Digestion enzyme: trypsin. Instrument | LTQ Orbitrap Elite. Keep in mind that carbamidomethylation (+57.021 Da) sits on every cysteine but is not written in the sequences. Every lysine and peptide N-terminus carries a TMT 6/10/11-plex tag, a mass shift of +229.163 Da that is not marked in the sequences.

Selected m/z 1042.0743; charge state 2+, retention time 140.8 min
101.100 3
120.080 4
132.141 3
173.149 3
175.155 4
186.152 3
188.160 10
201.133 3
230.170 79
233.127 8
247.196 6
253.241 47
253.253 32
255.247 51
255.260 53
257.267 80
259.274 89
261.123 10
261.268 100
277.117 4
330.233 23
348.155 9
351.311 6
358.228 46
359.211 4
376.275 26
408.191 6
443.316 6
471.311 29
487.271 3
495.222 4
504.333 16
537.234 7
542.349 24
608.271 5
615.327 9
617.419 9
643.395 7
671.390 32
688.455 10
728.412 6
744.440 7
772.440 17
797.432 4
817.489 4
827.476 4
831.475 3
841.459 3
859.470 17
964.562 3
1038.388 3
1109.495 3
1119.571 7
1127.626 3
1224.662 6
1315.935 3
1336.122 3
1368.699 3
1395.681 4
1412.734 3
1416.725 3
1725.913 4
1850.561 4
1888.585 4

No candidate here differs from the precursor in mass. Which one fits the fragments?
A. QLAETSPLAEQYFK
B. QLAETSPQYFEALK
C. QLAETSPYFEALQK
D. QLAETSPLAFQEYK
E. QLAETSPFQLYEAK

Selected: C, QLAETSPYFEALQK. A count of matched b and y ions gives 11 for A, 11 for B, 17 for C, 11 for D and 11 for E.

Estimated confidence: firm, 99%
Interpreted peaks: 376.275 y1, 504.333 y2, 617.419 y3, 688.455 y4, 817.489 y5, 964.562 y6, 1127.626 y7, 1224.662 y8, 1725.913 y13, 358.228 b1, 471.311 b2, 542.349 b3, 671.390 b4, 772.440 b5, 859.470 b6, 1119.571 b8, 1395.681 b10, 841.459 b6-H2O, 330.233 a1, 443.316 a2, 643.395 a4, 744.440 a5, 831.475 a6, 348.155 int(SPY), 408.191 int(PYF), 495.222 int(SPYF), 537.234 int(PYFE), 608.271 int(PYFEA), 120.080 Imm-F, 230.170 whole tag